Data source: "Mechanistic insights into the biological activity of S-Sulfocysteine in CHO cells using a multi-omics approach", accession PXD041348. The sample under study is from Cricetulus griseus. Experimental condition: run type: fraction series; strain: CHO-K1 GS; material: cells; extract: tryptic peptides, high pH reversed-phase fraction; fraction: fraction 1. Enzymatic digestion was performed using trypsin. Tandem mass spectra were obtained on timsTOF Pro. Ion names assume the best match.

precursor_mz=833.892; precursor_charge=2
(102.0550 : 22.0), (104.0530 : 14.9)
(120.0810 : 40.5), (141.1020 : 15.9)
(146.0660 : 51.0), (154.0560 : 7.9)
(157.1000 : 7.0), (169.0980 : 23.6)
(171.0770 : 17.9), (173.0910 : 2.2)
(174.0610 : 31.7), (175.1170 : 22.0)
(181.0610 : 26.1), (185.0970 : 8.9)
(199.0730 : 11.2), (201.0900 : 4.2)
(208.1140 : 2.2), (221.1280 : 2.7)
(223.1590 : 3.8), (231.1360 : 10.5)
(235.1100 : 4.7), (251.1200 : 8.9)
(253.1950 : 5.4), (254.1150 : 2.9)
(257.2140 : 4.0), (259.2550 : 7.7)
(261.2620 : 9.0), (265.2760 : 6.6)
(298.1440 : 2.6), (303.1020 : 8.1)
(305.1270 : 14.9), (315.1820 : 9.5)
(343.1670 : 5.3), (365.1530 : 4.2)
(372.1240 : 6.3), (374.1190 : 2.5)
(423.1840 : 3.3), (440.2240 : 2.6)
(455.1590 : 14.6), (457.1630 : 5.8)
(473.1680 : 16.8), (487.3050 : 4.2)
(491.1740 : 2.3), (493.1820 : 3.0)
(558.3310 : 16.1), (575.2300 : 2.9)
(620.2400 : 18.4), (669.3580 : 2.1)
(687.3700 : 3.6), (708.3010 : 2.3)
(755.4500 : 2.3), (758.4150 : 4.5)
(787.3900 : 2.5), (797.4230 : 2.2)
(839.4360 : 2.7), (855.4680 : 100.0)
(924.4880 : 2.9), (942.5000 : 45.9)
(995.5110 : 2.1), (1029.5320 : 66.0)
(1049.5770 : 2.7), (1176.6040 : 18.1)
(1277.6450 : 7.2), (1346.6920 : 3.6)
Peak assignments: 175.1170 y1, 487.3050 y4, 558.3310 y5, 687.3700 y6, 758.4150 y7, 855.4680 y8, 942.5000 y9, 1029.5320 y10, 1176.6040 y11, 1277.6450 y12, 174.0610 b1, 303.1020 b2, 491.1740 b4, 669.3580 y6-H2O, 924.4880 y9-H2O, 1346.6920 y13-H2O, 372.1240 b3-H2O, 473.1680 b4-H2O, 620.2400 b5-H2O, 146.0660 a1, 141.1020 internal-PA-CO, 169.0980 internal-PA, 235.1100 internal-FS, 423.1840 internal-STFS, 102.0550 Imm-E, 104.0530 Imm-M, 120.0810 Imm-F
Proposed sequence: [Acetyl]-MESTFSSPAEAALQR
Probability correct: 99%
Other candidates: none
PTMs: acetylation on the N-terminus; Calculated mass: 1665.7668 Da; Matched intensity: 70%; Neutral mass: 1665.769 Da; Order not fixed by the main ion series: A12-Q14